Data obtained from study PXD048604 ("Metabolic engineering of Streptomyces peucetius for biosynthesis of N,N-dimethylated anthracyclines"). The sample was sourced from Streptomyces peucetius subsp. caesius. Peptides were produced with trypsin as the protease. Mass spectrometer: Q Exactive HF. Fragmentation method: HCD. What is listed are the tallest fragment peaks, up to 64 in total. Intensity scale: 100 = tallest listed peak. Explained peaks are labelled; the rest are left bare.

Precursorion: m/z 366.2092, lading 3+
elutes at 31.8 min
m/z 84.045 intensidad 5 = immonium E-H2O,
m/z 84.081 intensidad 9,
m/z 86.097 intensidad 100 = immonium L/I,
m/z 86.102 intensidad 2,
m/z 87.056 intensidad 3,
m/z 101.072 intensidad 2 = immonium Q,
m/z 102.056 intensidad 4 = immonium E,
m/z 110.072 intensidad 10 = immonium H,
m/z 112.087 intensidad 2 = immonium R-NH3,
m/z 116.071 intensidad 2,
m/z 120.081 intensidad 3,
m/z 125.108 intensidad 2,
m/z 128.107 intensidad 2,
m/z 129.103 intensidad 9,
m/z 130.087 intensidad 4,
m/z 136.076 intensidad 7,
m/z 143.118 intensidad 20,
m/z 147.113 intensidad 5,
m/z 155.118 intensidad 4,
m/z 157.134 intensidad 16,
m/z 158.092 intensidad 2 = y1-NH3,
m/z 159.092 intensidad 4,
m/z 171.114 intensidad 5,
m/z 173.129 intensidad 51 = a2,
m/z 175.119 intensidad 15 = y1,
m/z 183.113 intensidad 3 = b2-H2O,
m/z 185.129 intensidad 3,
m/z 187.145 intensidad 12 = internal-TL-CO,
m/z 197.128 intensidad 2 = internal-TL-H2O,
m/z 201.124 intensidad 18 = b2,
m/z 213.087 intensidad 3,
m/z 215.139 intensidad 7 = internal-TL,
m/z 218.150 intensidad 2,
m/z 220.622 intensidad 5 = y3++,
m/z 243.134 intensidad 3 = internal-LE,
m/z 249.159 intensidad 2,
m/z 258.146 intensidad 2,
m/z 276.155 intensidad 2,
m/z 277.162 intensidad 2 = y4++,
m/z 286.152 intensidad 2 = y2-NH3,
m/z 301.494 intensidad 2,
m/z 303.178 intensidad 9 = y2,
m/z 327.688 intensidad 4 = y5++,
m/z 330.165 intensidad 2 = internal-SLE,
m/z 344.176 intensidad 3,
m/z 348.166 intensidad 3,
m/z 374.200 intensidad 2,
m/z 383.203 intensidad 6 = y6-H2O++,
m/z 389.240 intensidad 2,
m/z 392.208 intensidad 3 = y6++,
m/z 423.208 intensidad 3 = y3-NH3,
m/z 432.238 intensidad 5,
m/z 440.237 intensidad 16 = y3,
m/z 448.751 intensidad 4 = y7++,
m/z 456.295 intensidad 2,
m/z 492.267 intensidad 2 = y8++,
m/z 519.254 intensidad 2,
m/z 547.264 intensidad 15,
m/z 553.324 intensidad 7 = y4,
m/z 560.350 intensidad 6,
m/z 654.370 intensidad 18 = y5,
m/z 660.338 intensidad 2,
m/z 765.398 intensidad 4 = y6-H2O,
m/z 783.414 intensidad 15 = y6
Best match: LSLETLHQR
Match confidence: confident
Modified residues: none | Formula: C47H81N15O15 | Theoretical neutral mass: 1095.6037 Da | Error: +1.9 ppm | Cleavages seen: 8 of 8 | Neutral mass: 1095.606 Da | Order taken from the database: none